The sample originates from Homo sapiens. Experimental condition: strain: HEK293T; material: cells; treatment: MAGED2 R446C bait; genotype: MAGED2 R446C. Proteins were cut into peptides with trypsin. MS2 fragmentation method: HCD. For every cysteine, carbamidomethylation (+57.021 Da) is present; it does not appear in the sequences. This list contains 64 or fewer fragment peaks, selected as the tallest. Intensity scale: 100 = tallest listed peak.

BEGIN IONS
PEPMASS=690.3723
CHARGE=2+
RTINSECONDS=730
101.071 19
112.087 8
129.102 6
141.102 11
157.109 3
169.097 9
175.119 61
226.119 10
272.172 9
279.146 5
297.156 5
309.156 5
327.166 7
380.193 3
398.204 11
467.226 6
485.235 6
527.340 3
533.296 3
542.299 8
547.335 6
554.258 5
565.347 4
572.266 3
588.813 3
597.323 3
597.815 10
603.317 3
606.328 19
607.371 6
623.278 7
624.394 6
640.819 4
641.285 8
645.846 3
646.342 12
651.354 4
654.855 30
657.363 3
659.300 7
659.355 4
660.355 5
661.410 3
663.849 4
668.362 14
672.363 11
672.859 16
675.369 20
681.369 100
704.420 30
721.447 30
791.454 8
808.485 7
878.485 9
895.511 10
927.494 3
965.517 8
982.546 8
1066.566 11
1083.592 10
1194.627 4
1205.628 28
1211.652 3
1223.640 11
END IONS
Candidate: APQTSSSPPPVRR
Assignment confidence: 99%
Runners-up: none close
Mods: none; Elemental formula: C58H98N20O19; Theoretical neutral mass: 1378.7317 Da; Precursor mass error: -1.2 ppm; Share of listed intensity explained: 81%; Bonds covered: 10 of 12; Species: Homo sapiens; Measured neutral mass: 1378.730 Da; Order not fixed by the main ion series: P10-R12
Assigned peaks: 681.369 [parent-H2O^2], 175.119 [y1], 704.420 [y6-NH3], 721.447 [y6], 654.855 [y12^2], 1205.628 [b12], 606.328 [y11^2], 101.071 [Imm-Q], 646.342 [y12-NH3^2], 141.102 [a2], 1066.566 [y10-NH3], 398.204 [b4], 226.119 [internal-PQ], 597.815 [y11-NH3^2], 1083.592 [y10], 895.511 [y8], 878.485 [y8-NH3], 169.097 [b2], 982.546 [y9], 791.454 [y7-NH3], 112.087 [Imm-R-NH3], 641.285 [b7-H2O], 965.517 [y9-NH3], 542.299 [y10^2], 659.300 [b7], 327.166 [internal-PQT], 808.485 [y7], 547.335 [internal-PPPVR], 624.394 [y5], 607.371 [y5-NH3], 485.235 [b5], 467.226 [b5-H2O], 279.146 [b3-H2O], 309.156 [internal-PQT-H2O], 554.258 [b6-H2O], 297.156 [b3], 1194.627 [y11-NH3], 1211.652 [y11], 603.317 [b12^2], 597.323 [y11-H2O^2], 380.193 [b4-H2O], 157.109 [y1-H2O], 572.266 [b6], 533.296 [y10-H2O^2], 527.340 [y4], 645.846 [y12-H2O^2]